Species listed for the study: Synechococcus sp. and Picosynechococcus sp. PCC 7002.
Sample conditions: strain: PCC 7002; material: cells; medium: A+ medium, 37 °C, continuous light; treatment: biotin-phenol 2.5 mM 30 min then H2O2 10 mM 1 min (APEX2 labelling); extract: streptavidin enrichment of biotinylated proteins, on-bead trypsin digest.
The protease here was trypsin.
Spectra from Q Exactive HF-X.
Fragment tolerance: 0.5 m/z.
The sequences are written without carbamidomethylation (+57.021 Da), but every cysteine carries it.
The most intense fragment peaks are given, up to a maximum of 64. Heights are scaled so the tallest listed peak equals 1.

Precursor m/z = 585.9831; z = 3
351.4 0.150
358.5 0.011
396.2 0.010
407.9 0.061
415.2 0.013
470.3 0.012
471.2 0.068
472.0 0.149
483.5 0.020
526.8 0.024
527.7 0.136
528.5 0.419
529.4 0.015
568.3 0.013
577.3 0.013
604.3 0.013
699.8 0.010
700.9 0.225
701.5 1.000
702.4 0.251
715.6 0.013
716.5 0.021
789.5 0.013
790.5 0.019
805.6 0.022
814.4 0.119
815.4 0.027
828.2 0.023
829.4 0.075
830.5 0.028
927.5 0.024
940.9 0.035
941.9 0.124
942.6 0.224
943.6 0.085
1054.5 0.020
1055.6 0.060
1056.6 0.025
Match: VADWIMILLPDDVQK
Reliability: probable
Calculated monoisotopic mass: 1754.9277 Da | Explained intensity: 79% | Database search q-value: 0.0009 | Observed mass: 1754.927 Da | Residues the ladder does not order: V1-M6, P10-Q14
What each peak is:
701.5	y6+
351.4	y6++
814.4	y7+
407.9	y7++
927.5	y8+
716.5	b6+
829.4	b7+
942.6	b8+
472.0	b8++
1055.6	b9+
528.5	b9++
805.6	b14++
471.2	y4-H2O+
702.4	y6+ iso1
815.4	y7+ iso1
830.5	b7+ iso1
943.6	b8+ iso1
1056.6	b9+ iso1